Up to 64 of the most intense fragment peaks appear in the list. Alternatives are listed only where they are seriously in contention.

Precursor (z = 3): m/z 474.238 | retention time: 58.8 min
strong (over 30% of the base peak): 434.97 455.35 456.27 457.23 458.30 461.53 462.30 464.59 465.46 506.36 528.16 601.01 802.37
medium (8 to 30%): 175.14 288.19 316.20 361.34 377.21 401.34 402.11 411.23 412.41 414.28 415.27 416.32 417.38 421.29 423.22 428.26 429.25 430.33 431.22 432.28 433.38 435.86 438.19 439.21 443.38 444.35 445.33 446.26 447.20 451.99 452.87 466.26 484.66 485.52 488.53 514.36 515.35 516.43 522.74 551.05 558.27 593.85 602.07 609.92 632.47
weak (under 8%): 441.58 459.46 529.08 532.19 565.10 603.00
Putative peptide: AMEIIDEIETTR, probability 99%
Calculated mass: 1419.6915 Da
Matched intensity: 15%
Bond coverage: 6 of 11
Precursor neutral mass: 1419.692 Da
Explained peaks: y1 175.14, y3 377.21, y7^2 432.28, y4 506.36, b9^2 522.74, b5 558.27, y10^2 609.92, b7 802.37

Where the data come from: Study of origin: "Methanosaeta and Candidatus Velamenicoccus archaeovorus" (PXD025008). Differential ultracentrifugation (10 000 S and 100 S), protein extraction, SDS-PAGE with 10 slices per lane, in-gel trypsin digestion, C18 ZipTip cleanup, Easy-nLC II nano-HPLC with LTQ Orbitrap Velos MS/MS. The protease here was trypsin. Tandem mass spectra were obtained on LTQ Orbitrap Velos by means of CID fragmentation. Expect fragment mass errors of up to 0.5 m/z.